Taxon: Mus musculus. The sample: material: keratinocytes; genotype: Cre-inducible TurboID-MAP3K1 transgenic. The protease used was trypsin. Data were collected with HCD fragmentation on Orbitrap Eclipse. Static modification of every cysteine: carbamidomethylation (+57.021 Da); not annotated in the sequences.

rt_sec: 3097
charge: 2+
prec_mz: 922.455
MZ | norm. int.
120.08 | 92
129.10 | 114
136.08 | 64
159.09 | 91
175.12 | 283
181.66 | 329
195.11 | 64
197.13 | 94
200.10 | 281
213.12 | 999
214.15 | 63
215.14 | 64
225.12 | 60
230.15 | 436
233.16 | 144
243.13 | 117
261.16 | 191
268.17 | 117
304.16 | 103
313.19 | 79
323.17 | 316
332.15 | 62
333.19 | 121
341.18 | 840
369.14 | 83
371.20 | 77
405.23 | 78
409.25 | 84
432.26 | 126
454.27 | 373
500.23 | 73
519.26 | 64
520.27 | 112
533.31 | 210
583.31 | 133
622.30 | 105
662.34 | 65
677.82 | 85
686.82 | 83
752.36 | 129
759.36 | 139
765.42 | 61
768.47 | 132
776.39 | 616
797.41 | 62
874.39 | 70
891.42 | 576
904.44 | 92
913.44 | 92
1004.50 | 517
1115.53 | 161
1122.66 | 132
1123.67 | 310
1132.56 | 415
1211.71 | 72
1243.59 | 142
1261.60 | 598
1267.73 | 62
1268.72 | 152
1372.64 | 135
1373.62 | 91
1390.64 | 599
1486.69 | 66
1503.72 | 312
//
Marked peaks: 175.12 is y(1), 304.16 is y(2), 432.26 is y(3), 533.31 is y(4), 662.34 is y(5), 776.39 is y(6), 891.42 is y(7), 1004.50 is y(8), 1132.56 is y(9), 1261.60 is y(10), 1390.64 is y(11), 1503.72 is y(12), 213.12 is b(2), 341.18 is b(3), 454.27 is b(4), 583.31 is b(5), 759.36 is y(6)-NH3, 874.39 is y(7)-NH3, 1115.53 is y(9)-NH3, 1243.59 is y(10)-H2O, 622.30 is y(10)-H2O^2+, 1372.64 is y(11)-H2O, 1373.62 is y(11)-NH3, 686.82 is y(11)-H2O^2+, 1486.69 is y(12)-NH3, 195.11 is b(2)-H2O, 323.17 is b(3)-H2O, 913.44 is prec-H2O^2+, 200.10 is int AQ, 215.14 is int LE-CO, 225.12 is int LE-H2O, 230.15 is int TK, 243.13 is int LE, 371.20 is int QLE, 500.23 is int QLEE
Top candidate: (+27.99)-IAQLEEQLDNETKER [highly likely, 90%]
Mods: formylation on the N-terminus | Theoretical neutral mass: 1842.8959 Da | Matched intensity: 74% | From protein: Myosin-9 (Myh9, Q8VDD5) | Position in protein: 1816-1830 | Species: Mus musculus | Order taken from the database: I1-A2